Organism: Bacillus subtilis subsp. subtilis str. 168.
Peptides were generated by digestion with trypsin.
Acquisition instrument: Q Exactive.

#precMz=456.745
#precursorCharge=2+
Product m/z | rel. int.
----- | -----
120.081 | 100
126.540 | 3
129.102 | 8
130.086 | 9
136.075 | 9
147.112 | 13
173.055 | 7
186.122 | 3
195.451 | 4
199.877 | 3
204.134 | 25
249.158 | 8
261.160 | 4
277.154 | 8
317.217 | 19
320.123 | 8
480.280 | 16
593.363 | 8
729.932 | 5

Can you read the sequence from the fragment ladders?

The precursor ion (m/z 456.745, charge 2+) has a neutral mass of 911.475 Da.

Starting from water plus a proton (19.018), the y series reads from the C-terminus:
y1 147.112: +128.094 = K
y2 204.134: +57.022 = G
y3 317.217: +113.083 = L/I
y4 480.280: +163.063 = Y
y5 593.363: +113.083 = L/I
The gap from the last y ion to the whole peptide (MH+) is 319.12, which corresponds to residues left unassigned

For the b series, read from the N-terminus and start from a proton (1.007):
b2 173.055: +172.048 = a gap that fits D + G (order open)
b3 320.123: +147.068 = F

Sequence with mass gaps: (172.048 Da)FLYLGK. I and L are not distinguished.

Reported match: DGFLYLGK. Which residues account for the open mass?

172.048 = DG (calculated 172.048)
The peptide's calculated mass is 911.475 Da.

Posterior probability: 99%
Annotation: 147.112 = y1 | 204.134 = y2 | 317.217 = y3 | 480.280 = y4 | 593.363 = y5 | 173.055 = b2 | 320.123 = b3 | 129.102 = y1-18 | 130.086 = y1-17 | 186.122 = y2-18 | 249.158 = LY-28 internal | 261.160 = FL internal | 277.154 = LY internal | 120.081 = F immonium | 136.075 = Y immonium